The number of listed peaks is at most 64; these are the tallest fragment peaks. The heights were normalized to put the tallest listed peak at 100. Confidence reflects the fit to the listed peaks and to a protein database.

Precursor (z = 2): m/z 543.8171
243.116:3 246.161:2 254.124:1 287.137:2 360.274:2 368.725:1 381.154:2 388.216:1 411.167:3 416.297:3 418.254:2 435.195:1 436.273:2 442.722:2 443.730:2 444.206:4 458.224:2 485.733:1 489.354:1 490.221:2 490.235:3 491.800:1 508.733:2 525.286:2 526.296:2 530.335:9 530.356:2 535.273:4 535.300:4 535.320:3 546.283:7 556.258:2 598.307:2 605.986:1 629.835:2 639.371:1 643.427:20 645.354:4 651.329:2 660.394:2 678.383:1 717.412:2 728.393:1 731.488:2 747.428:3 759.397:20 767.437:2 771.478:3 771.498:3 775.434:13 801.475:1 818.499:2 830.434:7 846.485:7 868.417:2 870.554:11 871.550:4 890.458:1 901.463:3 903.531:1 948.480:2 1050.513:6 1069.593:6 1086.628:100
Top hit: SEVQLNIKR
Confidence: 98%
Runners-up: n/a
Modifications: none
Error: +0.3 ppm
Share of listed intensity explained: 50%
Bond coverage: 5 of 8
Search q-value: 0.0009
Neutral mass: 1085.620 Da
Ion assignments: y3 416.297; y4 530.335; y5 643.427; y6 771.478; y7 870.554; b4 444.206; precursor-NH3²⁺ 535.300; precursor 1086.628; y7 13C 871.550

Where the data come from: The proteins had been digested by trypsin. Measurements were performed with timsTOF Pro as the instrument.